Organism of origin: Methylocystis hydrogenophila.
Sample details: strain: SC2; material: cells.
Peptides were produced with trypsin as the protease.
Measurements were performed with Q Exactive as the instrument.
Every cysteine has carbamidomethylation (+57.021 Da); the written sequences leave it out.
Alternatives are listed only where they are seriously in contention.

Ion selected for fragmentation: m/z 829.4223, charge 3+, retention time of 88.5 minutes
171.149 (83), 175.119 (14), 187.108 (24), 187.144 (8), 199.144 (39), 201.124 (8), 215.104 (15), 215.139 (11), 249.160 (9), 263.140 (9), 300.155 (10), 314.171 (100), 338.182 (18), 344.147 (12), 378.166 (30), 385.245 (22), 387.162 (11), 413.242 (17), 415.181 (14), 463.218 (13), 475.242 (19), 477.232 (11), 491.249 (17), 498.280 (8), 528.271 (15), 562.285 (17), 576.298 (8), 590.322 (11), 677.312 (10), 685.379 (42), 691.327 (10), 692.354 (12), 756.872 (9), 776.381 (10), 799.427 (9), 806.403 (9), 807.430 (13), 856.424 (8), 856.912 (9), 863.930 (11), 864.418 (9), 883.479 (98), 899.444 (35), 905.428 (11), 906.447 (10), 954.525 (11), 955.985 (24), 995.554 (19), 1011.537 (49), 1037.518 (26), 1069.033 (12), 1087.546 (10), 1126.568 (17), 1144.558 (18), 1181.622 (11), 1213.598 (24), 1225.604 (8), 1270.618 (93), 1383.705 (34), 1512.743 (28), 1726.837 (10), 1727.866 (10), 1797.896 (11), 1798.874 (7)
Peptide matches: {"VVDVYLADVEIGSDGAPTPLHYR": 0.99}
Modifications: none
Formula: C112H172N28O36
Cleavages seen: 19 of 22
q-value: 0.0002
Precursor neutral mass: 2485.245 Da
Order taken from the database: P17-T18, P19-L20
Fragment assignments:
171.149 83 a2
175.119 14 y1
187.108 24 internal-VD-CO
187.144 8 ?
199.144 39 b2
201.124 8 ?
215.104 15 internal-VD
215.139 11 ?
249.160 9 ?
263.140 9 internal-VY
300.155 10 internal-LAD
314.171 100 b3
338.182 18 y2
344.147 12 internal-DVE
378.166 30 internal-DVY
385.245 22 a4
387.162 11 ?
413.242 17 b4
415.181 14 internal-ADVE
463.218 13 internal-YLAD
475.242 19 y3
477.232 11 internal-VDVY
491.249 17 internal-DVYL
498.280 8 ?
528.271 15 ?
562.285 17 ?
576.298 8 b5
590.322 11 ?
677.312 10 ?
685.379 42 y5
691.327 10 ?
692.354 12 y13++
756.872 9 y14++
776.381 10 ?
799.427 9 ?
806.403 9 y15++
807.430 13 ?
856.424 8 ?
856.912 9 ?
863.930 11 y16++
864.418 9 ?
883.479 98 y7
899.444 35 y17++
905.428 11 ?
906.447 10 ?
954.525 11 y8
955.985 24 y18++
995.554 19 ?
1011.537 49 y9
1037.518 26 y19++
1069.033 12 ?
1087.546 10 ?
1126.568 17 y10
1144.558 18 y21++
1181.622 11 ?
1213.598 24 y11
1225.604 8 ?
1270.618 93 y12
1383.705 34 y13
1512.743 28 y14
1726.837 10 y16
1727.866 10 ?
1797.896 11 ?
1798.874 7 ?